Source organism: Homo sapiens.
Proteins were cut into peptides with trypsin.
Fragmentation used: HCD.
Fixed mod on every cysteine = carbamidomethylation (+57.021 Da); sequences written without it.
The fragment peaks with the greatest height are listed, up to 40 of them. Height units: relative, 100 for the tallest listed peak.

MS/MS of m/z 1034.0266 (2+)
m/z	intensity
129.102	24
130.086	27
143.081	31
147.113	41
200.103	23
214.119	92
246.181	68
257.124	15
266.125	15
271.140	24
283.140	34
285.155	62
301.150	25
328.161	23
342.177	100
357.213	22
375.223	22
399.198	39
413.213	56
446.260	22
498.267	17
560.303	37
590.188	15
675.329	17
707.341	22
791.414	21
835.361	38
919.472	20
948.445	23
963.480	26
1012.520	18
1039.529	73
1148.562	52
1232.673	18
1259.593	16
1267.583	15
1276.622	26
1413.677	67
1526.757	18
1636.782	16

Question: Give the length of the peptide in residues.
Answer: 19 residues in total.

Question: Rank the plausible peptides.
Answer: [Carbamyl]-VAAGAQIHQSLLCDNAEVK
Confidence in the match: 90%

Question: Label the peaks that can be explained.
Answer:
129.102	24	y1-H2O
130.086	27	y1-NH3
143.081	31	b1
147.113	41	y1
200.103	23	internal AQ
214.119	92	b2
246.181	68	y2
257.124	15	internal GAQ
266.125	15	internal HQ
271.140	24	internal AAGA
283.140	34	?
285.155	62	b3
301.150	25	?
328.161	23	internal AGAQ
342.177	100	b4
357.213	22	y3-H2O
375.223	22	y3
399.198	39	?
413.213	56	b5
446.260	22	y4
498.267	17	?
560.303	37	y5
590.188	15	?
675.329	17	y6
707.341	22	y12++
791.414	21	b8
835.361	38	y7
919.472	20	b9
948.445	23	y8
963.480	26	?
1012.520	18	?
1039.529	73	?
1148.562	52	y10
1232.673	18	b12
1259.593	16	y11-NH3
1267.583	15	?
1276.622	26	y11
1413.677	67	y12
1526.757	18	y13
1636.782	16	?

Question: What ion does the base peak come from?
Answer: m/z 342.177: b4, the first 4 residues (VAAG), charge 1+.